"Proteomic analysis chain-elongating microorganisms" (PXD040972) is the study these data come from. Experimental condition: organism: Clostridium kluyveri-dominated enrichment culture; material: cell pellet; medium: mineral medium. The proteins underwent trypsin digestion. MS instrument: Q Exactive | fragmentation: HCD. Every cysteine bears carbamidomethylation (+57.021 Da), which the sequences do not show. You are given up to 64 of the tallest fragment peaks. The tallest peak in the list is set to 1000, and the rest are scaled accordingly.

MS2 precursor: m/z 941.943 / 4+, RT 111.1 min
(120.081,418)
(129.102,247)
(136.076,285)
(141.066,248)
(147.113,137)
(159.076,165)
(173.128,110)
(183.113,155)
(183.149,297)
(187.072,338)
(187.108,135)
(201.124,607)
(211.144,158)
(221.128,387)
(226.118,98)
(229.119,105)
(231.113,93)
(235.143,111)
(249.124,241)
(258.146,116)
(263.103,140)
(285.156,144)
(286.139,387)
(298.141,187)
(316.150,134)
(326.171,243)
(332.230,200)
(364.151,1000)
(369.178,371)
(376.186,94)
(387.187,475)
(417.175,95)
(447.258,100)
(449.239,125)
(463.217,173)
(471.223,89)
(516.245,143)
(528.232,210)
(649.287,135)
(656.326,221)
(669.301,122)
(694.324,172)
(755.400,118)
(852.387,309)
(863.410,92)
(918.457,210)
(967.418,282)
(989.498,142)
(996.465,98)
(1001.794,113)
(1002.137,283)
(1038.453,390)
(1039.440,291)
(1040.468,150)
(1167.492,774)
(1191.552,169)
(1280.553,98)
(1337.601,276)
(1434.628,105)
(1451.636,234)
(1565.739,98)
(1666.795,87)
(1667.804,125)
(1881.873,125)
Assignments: 147.113 y1, 332.230 y3, 447.258 y4, 694.324 y6, 852.387 y8, 967.418 y9, 1038.453 y10, 1167.492 y11, 1337.601 y13, 669.301 y13++, 1451.636 y14, 1001.794 y28+++, 187.072 b2, 286.139 b3, 387.187 b4, 649.287 b6, 129.102 y1-H2O, 1434.628 y14-NH3, 369.178 b4-H2O, 516.245 b5-H2O, 159.076 a2, 258.146 a3, 173.128 int(VT-CO), 183.113 int(VT-H2O), 183.149 int(LP-CO), 201.124 int(VT), 211.144 int(LP), 221.128 int(TF-CO), 229.119 int(DL), 231.113 int(TF-H2O), 249.124 int(TF), 263.103 int(FD), 285.156 int(LNG), 298.141 int(DVT-H2O), 316.150 int(DVT), 326.171 int(DLP), 364.151 int(TFD), 376.186 int(FDL), 463.217 int(DVTF), 528.232 int(PIDSD), 656.326 int(PIDSDK), 120.081 immonium F, 136.076 immonium Y, 1002.137 y28+++ M+1
Candidate sequences:
#1 ADVTFDLPIDSDKVYASDFTLNGIEADSASCDGKK, fairly confident, 90%
Mods: only the fixed ones; Molecular formula: C162H250N40O61S; Intensity explained: 81%; Bond coverage: 15 of 34; Precursor neutral mass: 3763.743 Da